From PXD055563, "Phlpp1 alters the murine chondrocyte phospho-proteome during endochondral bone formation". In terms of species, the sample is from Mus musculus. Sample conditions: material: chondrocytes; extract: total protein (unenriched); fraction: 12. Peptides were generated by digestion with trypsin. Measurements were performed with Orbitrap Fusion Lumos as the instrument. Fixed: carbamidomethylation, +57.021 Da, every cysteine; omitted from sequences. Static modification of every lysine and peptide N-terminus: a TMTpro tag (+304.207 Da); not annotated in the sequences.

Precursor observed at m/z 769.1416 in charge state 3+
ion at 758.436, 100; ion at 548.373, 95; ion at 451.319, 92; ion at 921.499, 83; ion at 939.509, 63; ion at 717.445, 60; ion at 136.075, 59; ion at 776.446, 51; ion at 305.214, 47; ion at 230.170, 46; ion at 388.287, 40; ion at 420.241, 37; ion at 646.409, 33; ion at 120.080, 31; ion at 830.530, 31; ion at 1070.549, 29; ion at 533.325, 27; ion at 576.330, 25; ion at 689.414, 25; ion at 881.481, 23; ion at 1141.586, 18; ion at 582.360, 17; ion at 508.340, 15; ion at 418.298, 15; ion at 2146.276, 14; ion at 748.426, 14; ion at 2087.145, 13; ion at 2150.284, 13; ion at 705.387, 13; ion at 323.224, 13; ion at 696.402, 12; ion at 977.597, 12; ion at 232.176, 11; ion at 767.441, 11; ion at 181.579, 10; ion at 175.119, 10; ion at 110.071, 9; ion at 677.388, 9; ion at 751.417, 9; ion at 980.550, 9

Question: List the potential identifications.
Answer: DLLALFNSFKPK (0.99)

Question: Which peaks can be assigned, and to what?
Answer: 120.080 immonium F; 305.214 whole tag; 420.241 b1+; 451.319 y1+; 533.325 b2+; 548.373 y2+; 646.409 b3+; 717.445 b4+; 830.530 b5+; 977.597 b6+
Likely co-fragmented peptide: EAALSYMAALVNANMK, 3+, precursor 769.09. Ions: 576.330 b3+; 582.360 y2+; 689.414 b4+; 696.402 y3+; 767.441 y4+; 776.446 b5+; 881.481 y5+; 939.509 b6+; 980.550 y6+; 1070.549 b7+; 1141.586 b8+